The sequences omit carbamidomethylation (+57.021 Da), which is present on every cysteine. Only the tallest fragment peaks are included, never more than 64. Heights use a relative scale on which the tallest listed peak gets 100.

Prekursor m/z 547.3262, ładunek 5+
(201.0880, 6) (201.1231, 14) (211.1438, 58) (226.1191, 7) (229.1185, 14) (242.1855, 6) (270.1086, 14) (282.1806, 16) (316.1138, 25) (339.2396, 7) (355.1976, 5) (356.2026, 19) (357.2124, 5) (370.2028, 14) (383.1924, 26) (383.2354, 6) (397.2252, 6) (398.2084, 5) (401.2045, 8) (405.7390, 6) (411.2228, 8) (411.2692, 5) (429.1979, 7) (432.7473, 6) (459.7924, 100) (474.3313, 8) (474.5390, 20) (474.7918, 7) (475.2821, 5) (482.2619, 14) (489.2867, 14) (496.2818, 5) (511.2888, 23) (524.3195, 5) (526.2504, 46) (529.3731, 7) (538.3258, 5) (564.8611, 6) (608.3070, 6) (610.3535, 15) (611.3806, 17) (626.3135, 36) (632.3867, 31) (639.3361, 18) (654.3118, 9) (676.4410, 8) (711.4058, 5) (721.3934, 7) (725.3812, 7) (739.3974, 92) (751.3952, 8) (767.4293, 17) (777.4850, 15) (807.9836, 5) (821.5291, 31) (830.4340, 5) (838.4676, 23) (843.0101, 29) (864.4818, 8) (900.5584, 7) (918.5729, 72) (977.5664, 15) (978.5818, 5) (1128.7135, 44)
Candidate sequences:
1) IDKPGDLVPLAEDLKPLPPIHTLLK - near certain
Molecular formula: C128H214N30O35
Calculated monoisotopic mass: 2731.5888 Da
Precursor mass error: +2.1 ppm
Intensity explained: 77%
Backbone bonds with an ion: 12 of 24
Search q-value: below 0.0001
Marked peaks: 474.3313 [y4+] | 611.3806 [y5+] | 821.5291 [y7+] | 411.2692 [y7++] | 918.5729 [y8+] | 459.7924 [y8++] | 1128.7135 [y10+] | 564.8611 [y10++] | 843.0101 [y15++] | 632.3867 [y17+++] | 229.1185 [b2+] | 357.2124 [b3+] | 511.2888 [b5+] | 626.3135 [b6+] | 739.3974 [b7+] | 370.2028 [b7++] | 838.4676 [b8+] | 900.5584 [y8-H2O+] | 676.4410 [y12-H2O++] | 608.3070 [b6-H2O+] | 721.3934 [b7-H2O+] | 411.2228 [b8-NH3++] | 201.1231 [a2+] | 711.4058 [a7+] | 201.0880 [int(AE)] | 211.1438 [int(PL)] | 270.1086 [int(PGD)] | 282.1806 [int(PLA)] | 316.1138 [int(AED)] | 383.1924 [int(PGDL)] | 429.1979 [int(LAED)] | 482.2619 [int(PGDLV)] | 526.2504 [int(PLAED)] | 639.3361 [int(PLAEDL)]
Looks chimeric with: KLPAPEDLTFVLIGK/3 at m/z 547.66, with 242.1855 [b2+] | 339.2396 [b3+] | 529.3731 [y5+] | 751.3952 [b7+] | 777.4850 [y7+] | 864.4818 [b8+]

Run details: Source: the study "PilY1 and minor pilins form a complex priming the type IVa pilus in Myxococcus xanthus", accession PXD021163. The sample material stems from Myxococcus xanthus DK 1622. Digested with trypsin. Instrument used: Q Exactive.